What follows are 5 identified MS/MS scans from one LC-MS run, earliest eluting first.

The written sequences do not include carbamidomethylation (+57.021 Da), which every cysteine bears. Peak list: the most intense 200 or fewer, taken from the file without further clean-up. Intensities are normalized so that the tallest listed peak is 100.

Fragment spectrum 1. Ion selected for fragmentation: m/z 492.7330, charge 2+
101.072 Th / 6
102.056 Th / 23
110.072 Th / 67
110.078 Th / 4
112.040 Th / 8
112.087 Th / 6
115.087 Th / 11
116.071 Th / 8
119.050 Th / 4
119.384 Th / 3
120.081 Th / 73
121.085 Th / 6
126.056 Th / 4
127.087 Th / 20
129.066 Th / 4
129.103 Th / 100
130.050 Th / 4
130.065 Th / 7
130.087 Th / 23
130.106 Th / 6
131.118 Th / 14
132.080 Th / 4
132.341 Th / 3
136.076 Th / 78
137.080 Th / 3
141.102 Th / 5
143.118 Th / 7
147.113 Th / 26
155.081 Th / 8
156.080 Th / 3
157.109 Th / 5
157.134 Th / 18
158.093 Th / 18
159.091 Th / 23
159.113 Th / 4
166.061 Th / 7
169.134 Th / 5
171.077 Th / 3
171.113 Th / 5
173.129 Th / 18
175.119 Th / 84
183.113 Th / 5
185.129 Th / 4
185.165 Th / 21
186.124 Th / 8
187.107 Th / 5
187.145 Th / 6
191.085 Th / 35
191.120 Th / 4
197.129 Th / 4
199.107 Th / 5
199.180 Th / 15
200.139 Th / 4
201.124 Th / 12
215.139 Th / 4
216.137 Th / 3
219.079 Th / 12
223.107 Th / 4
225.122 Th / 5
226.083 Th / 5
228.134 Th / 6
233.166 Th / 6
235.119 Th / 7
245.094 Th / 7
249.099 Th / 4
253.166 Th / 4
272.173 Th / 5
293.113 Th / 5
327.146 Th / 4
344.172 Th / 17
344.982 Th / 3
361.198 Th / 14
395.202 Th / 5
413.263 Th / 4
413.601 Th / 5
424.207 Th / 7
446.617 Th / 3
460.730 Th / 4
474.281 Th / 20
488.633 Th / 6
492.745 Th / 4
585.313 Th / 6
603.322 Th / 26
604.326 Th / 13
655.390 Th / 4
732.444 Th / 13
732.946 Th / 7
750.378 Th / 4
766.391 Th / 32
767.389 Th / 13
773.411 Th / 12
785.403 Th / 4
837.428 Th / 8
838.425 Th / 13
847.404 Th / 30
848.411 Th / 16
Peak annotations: y1 (175.119), y2 (361.198), y3 (474.281), y4 (603.322), y5 (766.391), y6 (837.428), b2 (219.079), y1-H2O (157.109), y1-NH3 (158.093), y2-NH3 (344.172), y4-H2O (585.313), b2-CH4SO (155.081), a2 (191.085), p-CH4SO 2+ (460.730), immonium E (102.056), immonium R-NH3 (112.087), immonium Y (136.076), immonium W (159.091), immonium Y isotope (137.080), y4 isotope (604.326), y5 isotope (767.389)
Peptide: M(ox)AYELWR
Certainty: 0.99
Backbone bonds with an ion: 6 of 6
Order not shown by the fragments: none

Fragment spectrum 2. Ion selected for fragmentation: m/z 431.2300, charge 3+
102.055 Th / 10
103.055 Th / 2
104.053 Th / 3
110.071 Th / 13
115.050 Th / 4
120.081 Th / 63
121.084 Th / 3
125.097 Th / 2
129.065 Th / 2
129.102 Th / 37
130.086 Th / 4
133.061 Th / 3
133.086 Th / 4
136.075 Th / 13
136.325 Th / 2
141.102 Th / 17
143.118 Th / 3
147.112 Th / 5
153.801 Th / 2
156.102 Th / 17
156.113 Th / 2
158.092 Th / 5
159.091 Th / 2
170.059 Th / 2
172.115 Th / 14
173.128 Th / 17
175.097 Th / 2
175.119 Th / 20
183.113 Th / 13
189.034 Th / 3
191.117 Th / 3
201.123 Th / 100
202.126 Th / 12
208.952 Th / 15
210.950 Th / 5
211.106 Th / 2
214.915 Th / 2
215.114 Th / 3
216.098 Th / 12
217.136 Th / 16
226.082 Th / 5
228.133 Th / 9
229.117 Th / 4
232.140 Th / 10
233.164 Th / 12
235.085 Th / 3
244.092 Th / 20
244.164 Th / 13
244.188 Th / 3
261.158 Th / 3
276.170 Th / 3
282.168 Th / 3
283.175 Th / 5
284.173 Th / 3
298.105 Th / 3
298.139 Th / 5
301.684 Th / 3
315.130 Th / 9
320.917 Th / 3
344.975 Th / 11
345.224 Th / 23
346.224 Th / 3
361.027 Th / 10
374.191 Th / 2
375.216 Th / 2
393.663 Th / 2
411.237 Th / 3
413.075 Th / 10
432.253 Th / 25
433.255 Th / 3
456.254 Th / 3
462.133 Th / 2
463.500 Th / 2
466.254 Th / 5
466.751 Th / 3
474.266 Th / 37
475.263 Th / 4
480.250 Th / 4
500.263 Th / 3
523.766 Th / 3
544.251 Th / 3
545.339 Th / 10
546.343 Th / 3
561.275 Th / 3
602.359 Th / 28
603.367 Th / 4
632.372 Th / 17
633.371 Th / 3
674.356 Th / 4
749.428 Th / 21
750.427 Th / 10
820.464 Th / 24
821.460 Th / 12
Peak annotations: y1 (175.119), y2 (232.140), y3 (345.224), y4 (474.266), y5 (602.359), y5 2+ (301.684), y6 (749.428), y6 2+ (375.216), y7 (820.464), b2 (229.117), y1-NH3 (158.092), y2-NH3 (215.114), y4-H2O (456.254), y8-H2O 2+ (466.254), y9-NH3 2+ (523.766), b2-H2O (211.106), a2 (201.123), NE-CO internal (216.098), NE-H2O internal (226.082), IN internal (228.133), NE internal (244.092), FK internal (276.170), NEA internal (315.130), immonium E (102.055), immonium F (120.081), immonium F isotope (121.084), a2 isotope (202.126), y3 isotope (346.224), y8-H2O 2+ isotope (466.751), y5 isotope (603.367), y6 isotope (750.427), y7 isotope (821.460)
Peptide: DINEAFKELGR
Certainty: 0.90
Backbone bonds with an ion: 8 of 10
Order not shown by the fragments: D1-I2, N3-E4

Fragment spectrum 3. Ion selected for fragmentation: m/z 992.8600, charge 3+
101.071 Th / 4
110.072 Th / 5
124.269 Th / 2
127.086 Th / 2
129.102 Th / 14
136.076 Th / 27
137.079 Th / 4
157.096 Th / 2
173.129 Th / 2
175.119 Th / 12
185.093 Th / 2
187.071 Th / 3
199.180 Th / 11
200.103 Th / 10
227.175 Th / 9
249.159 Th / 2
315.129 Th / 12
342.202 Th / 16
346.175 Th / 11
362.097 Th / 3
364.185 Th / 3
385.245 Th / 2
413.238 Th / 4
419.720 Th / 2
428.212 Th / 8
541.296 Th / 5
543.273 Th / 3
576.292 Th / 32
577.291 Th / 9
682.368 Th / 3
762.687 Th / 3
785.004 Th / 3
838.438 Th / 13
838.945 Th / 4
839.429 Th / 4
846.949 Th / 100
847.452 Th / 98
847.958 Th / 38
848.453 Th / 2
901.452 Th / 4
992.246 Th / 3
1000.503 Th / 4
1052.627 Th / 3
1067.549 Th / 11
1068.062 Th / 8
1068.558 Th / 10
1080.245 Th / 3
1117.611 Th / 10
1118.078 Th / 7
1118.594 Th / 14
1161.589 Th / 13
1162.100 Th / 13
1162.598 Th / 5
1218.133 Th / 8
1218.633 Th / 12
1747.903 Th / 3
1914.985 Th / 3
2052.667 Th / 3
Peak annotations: y1 (175.119), y5 (576.292), y8 (901.452), y15 2+ (846.949), y20 2+ (1067.549), y21 2+ (1118.078), y22 2+ (1161.589), y23 2+ (1218.133), b2 (227.175), b3 (342.202), b4 (413.238), b5 (541.296), y15-NH3 2+ (838.438), a2 (199.180), a4 (385.245), PS-CO internal (157.096), PS internal (185.093), DA internal (187.071), AQ internal (200.103), DAQ internal (315.129), LDAQ internal (428.212), immonium Q (101.071), immonium H (110.072), y5 isotope (577.291), y15-NH3 2+ isotope (838.945), y15 2+ isotope (847.452), y15 2+ 2nd isotope (847.958), y15 2+ 3rd isotope (848.453), y22 2+ isotope (1162.100), y22 2+ 2nd isotope (1162.598), y23 2+ isotope (1218.633)
Peptide: LLDAQLSTGGIVDPSKSHRVPLDVACAR picked at isotope +1
Certainty: 0.90
Backbone bonds with an ion: 11 of 27
Order not shown by the fragments: G9-D13, P14-V20, P21-D23, V24-A27

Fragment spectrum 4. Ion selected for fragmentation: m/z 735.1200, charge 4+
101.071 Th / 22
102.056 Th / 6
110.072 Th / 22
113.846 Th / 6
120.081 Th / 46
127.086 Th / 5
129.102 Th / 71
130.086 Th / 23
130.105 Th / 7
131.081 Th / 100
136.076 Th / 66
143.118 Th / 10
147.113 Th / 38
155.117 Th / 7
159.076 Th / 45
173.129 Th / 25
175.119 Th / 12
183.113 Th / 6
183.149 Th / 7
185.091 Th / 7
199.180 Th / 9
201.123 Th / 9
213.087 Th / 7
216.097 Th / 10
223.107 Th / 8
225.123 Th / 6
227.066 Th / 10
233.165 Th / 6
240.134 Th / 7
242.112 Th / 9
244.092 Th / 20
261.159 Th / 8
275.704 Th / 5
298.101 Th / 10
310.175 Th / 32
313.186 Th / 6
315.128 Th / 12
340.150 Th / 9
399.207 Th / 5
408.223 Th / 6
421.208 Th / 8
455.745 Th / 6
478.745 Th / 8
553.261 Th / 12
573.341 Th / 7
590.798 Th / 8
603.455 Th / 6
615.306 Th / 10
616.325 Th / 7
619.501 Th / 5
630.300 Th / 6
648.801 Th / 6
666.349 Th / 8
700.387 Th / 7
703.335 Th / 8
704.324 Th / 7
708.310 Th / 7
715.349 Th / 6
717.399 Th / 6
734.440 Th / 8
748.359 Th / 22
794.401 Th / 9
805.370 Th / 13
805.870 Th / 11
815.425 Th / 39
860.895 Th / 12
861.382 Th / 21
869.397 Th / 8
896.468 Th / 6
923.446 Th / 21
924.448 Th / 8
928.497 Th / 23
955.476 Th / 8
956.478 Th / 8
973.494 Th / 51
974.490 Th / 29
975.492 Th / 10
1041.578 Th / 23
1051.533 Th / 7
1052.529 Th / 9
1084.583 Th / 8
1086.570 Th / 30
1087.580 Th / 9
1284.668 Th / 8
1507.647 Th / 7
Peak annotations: y1 (147.113), y2 (310.175), y4 (553.261), y5 (666.349), y6 (794.401), y7 (923.446), y8 (1051.533), y9 2+ (590.798), y13 2+ (805.370), y14 2+ (869.397), b2 (159.076), b9 (973.494), b10 (1086.570), y1-H2O (129.102), y1-NH3 (130.086), y3-H2O (421.208), y11-H2O 2+ (703.335), y14-NH3 2+ (860.895), b3-H2O (242.112), b9-H2O (955.476), b9-NH3 2+ (478.745), a2 (131.081), TV-CO internal (173.129), TV-H2O internal (183.113), TV internal (201.123), QD-CO internal (216.097), QD internal (244.092), QDA internal (315.128), immonium Q (101.071), immonium E (102.056), immonium Y (136.076), y1-H2O isotope (130.105), y13 2+ isotope (805.870), y7 isotope (924.448), b9-H2O isotope (956.478), b9 isotope (974.490), b9 2nd isotope (975.492), y8 isotope (1052.529), b10 isotope (1087.580)
Peptide: SATVTRLEDLLQDAQDEKEQLNEYK picked at isotope +1
Certainty: 0.90
Backbone bonds with an ion: 13 of 24
Order not shown by the fragments: S1-A2, T3-D9, D13-D16, N22-E23

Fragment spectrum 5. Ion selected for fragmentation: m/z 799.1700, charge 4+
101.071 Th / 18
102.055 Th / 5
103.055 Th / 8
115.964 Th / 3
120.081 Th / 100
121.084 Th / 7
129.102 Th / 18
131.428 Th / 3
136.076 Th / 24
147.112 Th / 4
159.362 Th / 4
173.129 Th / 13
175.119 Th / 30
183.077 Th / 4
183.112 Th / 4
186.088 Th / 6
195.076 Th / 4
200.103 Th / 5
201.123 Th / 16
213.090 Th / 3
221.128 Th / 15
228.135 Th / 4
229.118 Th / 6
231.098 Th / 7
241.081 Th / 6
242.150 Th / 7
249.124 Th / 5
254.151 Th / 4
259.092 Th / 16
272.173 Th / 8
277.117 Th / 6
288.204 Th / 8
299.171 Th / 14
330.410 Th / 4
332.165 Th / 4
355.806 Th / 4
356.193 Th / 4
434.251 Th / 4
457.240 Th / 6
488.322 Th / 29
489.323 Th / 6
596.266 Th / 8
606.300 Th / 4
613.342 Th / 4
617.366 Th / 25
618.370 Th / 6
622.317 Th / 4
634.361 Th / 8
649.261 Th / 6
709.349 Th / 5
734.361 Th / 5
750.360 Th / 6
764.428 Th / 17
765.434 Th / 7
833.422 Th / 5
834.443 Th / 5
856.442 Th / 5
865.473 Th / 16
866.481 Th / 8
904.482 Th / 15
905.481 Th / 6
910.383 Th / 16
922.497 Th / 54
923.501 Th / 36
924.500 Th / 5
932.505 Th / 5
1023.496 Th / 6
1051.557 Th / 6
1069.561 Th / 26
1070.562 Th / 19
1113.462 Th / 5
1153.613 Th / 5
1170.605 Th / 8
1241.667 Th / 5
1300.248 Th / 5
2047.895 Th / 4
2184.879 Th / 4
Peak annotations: y1 (175.119), y2 (288.204), y4 (488.322), y5 (617.366), y6 (764.428), y7 (865.473), y8 (922.497), y9 (1069.561), y10 (1170.605), y11 (1241.667), b2 (259.092), y8-H2O (904.482), y9-H2O (1051.557), b2-H2O (241.081), b6-H2O (596.266), b7-H2O (709.349), a1 (102.055), a2 (231.098), SL-CO internal (173.129), SL-H2O internal (183.112), GQ internal (186.088), QA internal (200.103), SL internal (201.123), TF-CO internal (221.128), VQ internal (228.135), VE internal (229.118), LQ internal (242.150), TF internal (249.124), FE internal (277.117), LGQ internal (299.171), LGQG internal (356.193), QSLQ internal (457.240), immonium Q (101.071), immonium F (120.081), immonium F isotope (121.084), y4 isotope (489.323), y5 isotope (618.370), y6 isotope (765.434), y7 isotope (866.481), y8-H2O isotope (905.481), y8 isotope (923.501), y8 2nd isotope (924.500), y9 isotope (1070.562)
Peptide: EELGQGLQGVEQKVQSLQATFGTFESILR picked at isotope +1
Certainty: 0.90
Backbone bonds with an ion: 11 of 28
Order not shown by the fragments: L3-Q18, S26-I27

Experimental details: The material is from Homo sapiens. Cells fractionated into secreted, cytoplasmic and nuclear fractions; nuclear proteins digested; data-dependent bottom-up LC-MS/MS on Q Exactive Orbitrap; MaxQuant label-free quantification. Recorded for this sample: material: primary fibroblasts; treatment: untreated control; extract: nuclear protein fraction; method: LC-MS/MS Q Exactive, data-dependent, label-free. The sample was digested using trypsin. MS/MS fragmentation: HCD.